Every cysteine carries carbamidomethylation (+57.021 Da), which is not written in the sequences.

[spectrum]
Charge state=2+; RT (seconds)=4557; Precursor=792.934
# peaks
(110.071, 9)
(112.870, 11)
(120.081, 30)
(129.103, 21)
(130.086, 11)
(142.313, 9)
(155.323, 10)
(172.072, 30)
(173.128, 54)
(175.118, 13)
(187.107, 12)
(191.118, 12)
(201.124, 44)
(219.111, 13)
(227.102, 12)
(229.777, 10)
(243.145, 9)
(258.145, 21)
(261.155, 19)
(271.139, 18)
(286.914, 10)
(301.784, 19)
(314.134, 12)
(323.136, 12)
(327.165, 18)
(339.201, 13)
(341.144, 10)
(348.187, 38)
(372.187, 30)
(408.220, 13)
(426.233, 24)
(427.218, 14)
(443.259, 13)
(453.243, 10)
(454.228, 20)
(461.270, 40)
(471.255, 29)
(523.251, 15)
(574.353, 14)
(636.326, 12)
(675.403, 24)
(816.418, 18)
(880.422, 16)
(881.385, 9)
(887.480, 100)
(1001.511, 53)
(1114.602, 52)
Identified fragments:
* 261.155 = y3+ +GGK
* 348.187 = y4+ +S
* 461.270 = y5+ +I
* 574.353 = y6+ +I
* 675.403 = y7+ +T
* 887.480 = y9+ +PD
* 1114.602 = y11+ +IN
* 201.124 = b2+ +SL
* 258.145 = b3+ +G
* 372.187 = b4+ +N
* 471.255 = b5+ +V
* 129.103 = y1-H2O+
* 130.086 = y1-NH3+
* 187.107 = y2-NH3+
* 243.145 = y3-H2O+
* 443.259 = y5-H2O+
* 453.243 = b5-H2O+
* 454.228 = b5-NH3+
* 173.128 = a2+
* 172.072 = int(GN)
* 271.139 = int(GNV)
* 314.134 = int(PDT)
* 427.218 = int(PDTI)
Best candidate: SLGNVINPDTIISGGK (almost certain)
Mods: none
Chemical formula: C68H117N19O24
Cleavages seen: 10 of 15
Observed mass: 1583.853 Da
Order not shown by the fragments: S1-L2, I6-N7, P8-D9, G14-K16

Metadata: The study's record names Bos taurus and Mus musculus. Sample conditions: material: retina serial section; section number: 2. The protease used was trypsin. Note that the data were acquired on Q Exactive HF with HCD fragmentation.